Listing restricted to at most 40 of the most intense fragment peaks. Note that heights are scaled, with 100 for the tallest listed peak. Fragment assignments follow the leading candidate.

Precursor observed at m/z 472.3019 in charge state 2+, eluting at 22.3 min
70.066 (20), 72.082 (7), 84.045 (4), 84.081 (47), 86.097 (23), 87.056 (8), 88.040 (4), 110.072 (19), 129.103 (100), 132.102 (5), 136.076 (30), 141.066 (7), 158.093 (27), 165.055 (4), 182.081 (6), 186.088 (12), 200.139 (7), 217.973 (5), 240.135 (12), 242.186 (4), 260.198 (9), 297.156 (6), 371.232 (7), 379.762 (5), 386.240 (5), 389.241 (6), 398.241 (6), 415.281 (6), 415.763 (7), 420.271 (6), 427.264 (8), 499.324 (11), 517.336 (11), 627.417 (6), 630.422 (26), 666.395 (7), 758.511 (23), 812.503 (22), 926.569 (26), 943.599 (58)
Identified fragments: parent = 943.599 | K-NH3 immonium = 84.081 | a2 = 158.093 | y5 = 630.422 | L/I immonium = 86.097 | y6 = 758.511 | b7 = 812.503 | b2 = 186.088 | y4 = 517.336 | y4-H2O = 499.324 | y2 = 260.198 | a1 = 87.056 | b4 = 427.264 | b6-H2O = 666.395 | y3-H2O = 371.232 | b7-NH3^2+ = 398.241 | y7^2+ = 415.281 | b3-NH3 = 297.156 | y3 = 389.241 | y1 = 132.102 | y6^2+ = 379.762 | int(KEK) = 386.240 | E-H2O immonium = 84.045 | y2-H2O = 242.186
Candidates:
  NAKLKEKL	very likely
PTMs: none
Molecular formula: C42H78N12O12
Intensity explained: 57%
Taxon: Homo sapiens
Measured neutral mass: 942.589 Da
Stretches of unproven order: none

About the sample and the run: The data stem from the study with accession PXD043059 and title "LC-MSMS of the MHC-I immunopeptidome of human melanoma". Source organism: Homo sapiens. The sample: extract: MHC class I immunoprecipitated peptides. No digest: the peptides were measured without adding a protease. Recorded on orbitrap.